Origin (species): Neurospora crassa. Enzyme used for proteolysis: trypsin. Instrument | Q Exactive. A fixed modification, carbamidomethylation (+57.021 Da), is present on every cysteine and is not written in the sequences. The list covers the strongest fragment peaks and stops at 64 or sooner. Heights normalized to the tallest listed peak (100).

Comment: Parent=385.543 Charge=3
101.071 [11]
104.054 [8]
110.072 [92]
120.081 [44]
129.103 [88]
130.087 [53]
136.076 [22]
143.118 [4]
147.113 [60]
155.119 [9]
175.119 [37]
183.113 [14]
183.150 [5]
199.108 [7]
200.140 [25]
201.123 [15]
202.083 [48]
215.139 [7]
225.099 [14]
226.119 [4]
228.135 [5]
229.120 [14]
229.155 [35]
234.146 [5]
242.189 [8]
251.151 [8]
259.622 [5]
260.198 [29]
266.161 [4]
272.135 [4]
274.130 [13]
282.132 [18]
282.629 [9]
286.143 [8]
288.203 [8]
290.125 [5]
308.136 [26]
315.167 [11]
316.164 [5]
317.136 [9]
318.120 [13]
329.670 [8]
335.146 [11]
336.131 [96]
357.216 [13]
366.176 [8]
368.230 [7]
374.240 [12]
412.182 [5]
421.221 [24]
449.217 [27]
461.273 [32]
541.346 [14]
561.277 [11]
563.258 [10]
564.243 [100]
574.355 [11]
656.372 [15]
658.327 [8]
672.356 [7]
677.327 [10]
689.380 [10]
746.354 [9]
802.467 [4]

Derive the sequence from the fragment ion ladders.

Precursor at m/z 385.543 and 3+, hence neutral mass 1153.607 Da.

y series, reading in from the C-terminus, initial value water plus a proton (19.018):
y1 147.113: +128.095 = K
y2 260.198: +113.085 = L/I
y3 374.240: +114.042 = N
y4 461.273: +87.033 = S
y5 574.355: +113.082 = L/I
y6 689.380: +115.025 = D
y7 802.467: +113.087 = L/I
Last y -> MH+ (whole peptide): 352.15 = unidentified residues

That gives (352.15 Da)LDLSNLK; these steps do not settle the rest. I and L are not distinguished.

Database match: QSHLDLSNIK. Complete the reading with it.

QSH accounts for the 352.15 gap (calc. 352.150).
Its calculated mass is 1153.609 Da, and the precursor gives 1153.607.

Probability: 0.99
What each peak is: 564.243 is b(5)-NH3, 336.131 is b(3)-NH3, 110.072 is imm H, 129.103 is y(1)-H2O, 147.113 is y(1), 130.087 is y(1)-NH3, 202.083 is internal-SN, 461.273 is y(4), 260.198 is y(2), 449.217 is b(4)-NH3, 200.140 is internal-NI-CO, 282.132 is b(5)-H2O²⁺, 201.123 is internal-LS, 229.120 is internal-LD, 225.099 is internal-SH, 183.113 is internal-LS-H2O, 357.216 is y(3)-NH3, 374.240 is y(3), 335.146 is b(3)-H2O, 315.167 is internal-LSN, 574.355 is y(5), 101.071 is a(1), 563.258 is b(5)-H2O, 689.380 is y(6), 677.327 is b(6)-NH3, 282.629 is b(5)-NH3²⁺, 366.176 is internal-HLD, 251.151 is internal-HL, 672.356 is y(6)-NH3, 228.135 is internal-NI, 802.467 is y(7)